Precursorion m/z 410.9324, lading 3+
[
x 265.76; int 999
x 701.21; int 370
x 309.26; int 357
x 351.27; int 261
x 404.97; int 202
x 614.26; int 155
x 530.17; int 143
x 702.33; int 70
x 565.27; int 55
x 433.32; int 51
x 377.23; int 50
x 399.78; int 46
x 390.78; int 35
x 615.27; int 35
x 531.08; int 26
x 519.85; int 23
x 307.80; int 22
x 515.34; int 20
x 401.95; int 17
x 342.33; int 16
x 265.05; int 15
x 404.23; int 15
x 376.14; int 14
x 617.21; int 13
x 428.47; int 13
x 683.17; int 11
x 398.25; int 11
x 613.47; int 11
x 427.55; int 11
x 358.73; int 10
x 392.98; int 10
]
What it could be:
- (+229.16)-TALVSPGK(+229.16) 99%
Theoretical neutral mass: 1229.7749 Da; Precursor error: +0.4 ppm; Matched intensity: 90%; Backbone bonds with an ion: 3 of 7; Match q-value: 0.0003; Protein: G protein-regulated inducer of neurite outgrowth 1 (Gprin1, Q3UNH4); Residues: 515-522; Taxon: Mus musculus; Precursor neutral mass: 1229.775 Da
Fragment assignments:
265.76: y3²⁺
701.21: b5
309.26: y4²⁺
351.27: b5²⁺
404.97: p-H2O³⁺
614.26: b4
530.17: y3
702.33: b5 13C
433.32: y2
399.78: b6²⁺
390.78: b6-H2O²⁺
615.27: b4 13C
531.08: y3 13C
307.80: b4²⁺

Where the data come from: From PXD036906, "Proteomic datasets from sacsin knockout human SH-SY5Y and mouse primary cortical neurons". The sample comes from Mus musculus. enzyme=trypsin. The data were collected using CID fragmentation. The fragment scans are low resolution (about ±0.5 m/z).